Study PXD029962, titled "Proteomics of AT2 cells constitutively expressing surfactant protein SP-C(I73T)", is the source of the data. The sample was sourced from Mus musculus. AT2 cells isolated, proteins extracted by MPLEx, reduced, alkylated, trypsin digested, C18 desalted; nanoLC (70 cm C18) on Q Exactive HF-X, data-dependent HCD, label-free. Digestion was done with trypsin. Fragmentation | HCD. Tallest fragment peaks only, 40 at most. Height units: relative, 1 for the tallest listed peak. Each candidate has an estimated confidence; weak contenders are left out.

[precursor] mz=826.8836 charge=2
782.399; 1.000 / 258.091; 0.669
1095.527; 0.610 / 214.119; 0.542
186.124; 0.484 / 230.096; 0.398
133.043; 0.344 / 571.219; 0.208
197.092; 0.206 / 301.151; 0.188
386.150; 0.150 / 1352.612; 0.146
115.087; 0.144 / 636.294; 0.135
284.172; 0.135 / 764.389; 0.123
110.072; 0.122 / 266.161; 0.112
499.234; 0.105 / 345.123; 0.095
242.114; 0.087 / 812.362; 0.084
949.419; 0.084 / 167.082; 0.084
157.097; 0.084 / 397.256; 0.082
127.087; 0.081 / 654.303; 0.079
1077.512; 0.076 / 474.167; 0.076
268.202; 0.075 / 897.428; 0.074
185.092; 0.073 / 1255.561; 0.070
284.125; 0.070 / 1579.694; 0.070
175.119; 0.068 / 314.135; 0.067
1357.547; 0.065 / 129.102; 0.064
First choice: NVSPC[Carbamidomethyl]PTDPC[Carbamidomethyl]QLHK, confident
Modifications: carbamidomethylation on C5 and carbamidomethylation on C10
Molecular formula: C68H109N21O23S2
Monoisotopic mass: 1651.7447 Da
Error: +4.8 ppm
Share of listed intensity explained: 87%
Backbone bonds with an ion: 8 of 13
Peptide ends: one end was not made by the enzyme
Fragment matches: 782.40 y6, 258.09 internal-PC[Carbamidomethyl], 1095.53 y9, 214.12 b2, 186.12 a2, 230.10 internal-PC[Carbamidomethyl]-28, 133.04 C(cam) immonium, 571.22 internal-PC[Carbamidomethyl]PTD, 197.09 b2-17, 301.15 b3, 386.15 internal-PC[Carbamidomethyl]Q, 1352.61 y11, 636.29 internal-PC[Carbamidomethyl]QLH, 284.17 y2, 110.07 H immonium, 266.16 y2-18, 499.23 internal-PC[Carbamidomethyl]QL, 345.12 internal-SPC[Carbamidomethyl], 167.08 internal-SP-18, 157.10 internal-SP-28, 397.26 y3, 1077.51 y9-18, 474.17 internal-C[Carbamidomethyl]PTD, 897.43 y7, 185.09 internal-SP, 1255.56 y10, 284.13 b3-17, 314.14 internal-PTD, 129.10 y1-18